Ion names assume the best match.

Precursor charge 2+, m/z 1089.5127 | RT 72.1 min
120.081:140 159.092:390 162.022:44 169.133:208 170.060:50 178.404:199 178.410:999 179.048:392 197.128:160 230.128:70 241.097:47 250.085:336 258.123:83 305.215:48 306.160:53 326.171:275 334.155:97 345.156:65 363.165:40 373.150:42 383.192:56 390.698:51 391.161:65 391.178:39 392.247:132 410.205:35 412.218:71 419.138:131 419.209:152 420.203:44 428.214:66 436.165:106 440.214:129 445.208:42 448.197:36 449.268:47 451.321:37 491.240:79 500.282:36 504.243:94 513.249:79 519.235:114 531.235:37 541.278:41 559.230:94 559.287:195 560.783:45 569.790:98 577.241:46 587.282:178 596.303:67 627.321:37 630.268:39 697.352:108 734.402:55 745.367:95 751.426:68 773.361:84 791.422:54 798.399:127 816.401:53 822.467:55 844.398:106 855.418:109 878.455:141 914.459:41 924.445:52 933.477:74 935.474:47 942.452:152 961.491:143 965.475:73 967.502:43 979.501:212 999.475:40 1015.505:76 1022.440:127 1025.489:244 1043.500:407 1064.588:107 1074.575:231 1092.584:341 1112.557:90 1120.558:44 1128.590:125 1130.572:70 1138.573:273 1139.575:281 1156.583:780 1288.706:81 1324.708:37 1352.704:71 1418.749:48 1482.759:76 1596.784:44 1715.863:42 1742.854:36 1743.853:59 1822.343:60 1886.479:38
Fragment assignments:
mz,ion
179.048,y1
250.085,y2
436.165,y3
1022.440,y9
392.247,b1
449.268,b2
596.303,b3
697.352,b4
798.399,b5
855.418,b6
942.452,b7
1043.500,b8
1156.583,b9
1352.704,b11
1742.854,b15
734.402,b5-CH4SO
791.422,b6-CH4SO
878.455,b7-CH4SO
924.445,b7-H2O
979.501,b8-CH4SO
1025.489,b8-H2O
1092.584,b9-CH4SO
1138.573,b9-H2O
1288.706,b11-CH4SO
914.459,a7
1015.505,a8
1128.590,a9
1324.708,a11
326.171,int PVE
383.192,int PVEG
391.161,int EGGF
391.178,int GFW
440.214,int PVEGG
448.197,int GGFW
587.282,int PVEGGF
120.081,imm. F
159.092,imm. W
305.215,tag ion
1139.575,b9-H2O 13C
1743.853,b15 13C
Candidate: (tmtpro)-SGM(ox)TTGSTLPVEGGFWAC(cam)
Confidence in the match: confident, 99%
Alternatives: none close
Modified residues: a TMTpro tag on the N-terminus, oxidation on M3 and carbamidomethylation on C18 | Explained intensity: 54% | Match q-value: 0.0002 | Source protein: L-xylulose reductase (DCXR, Q7Z4W1) | Taxon: Homo sapiens | Order taken from the database: P10-V11, E12-F15

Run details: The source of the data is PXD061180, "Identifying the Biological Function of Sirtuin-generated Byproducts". Taxonomy: Homo sapiens. Enzyme used for proteolysis: trypsin. Acquisition: HCD on Orbitrap Fusion Lumos.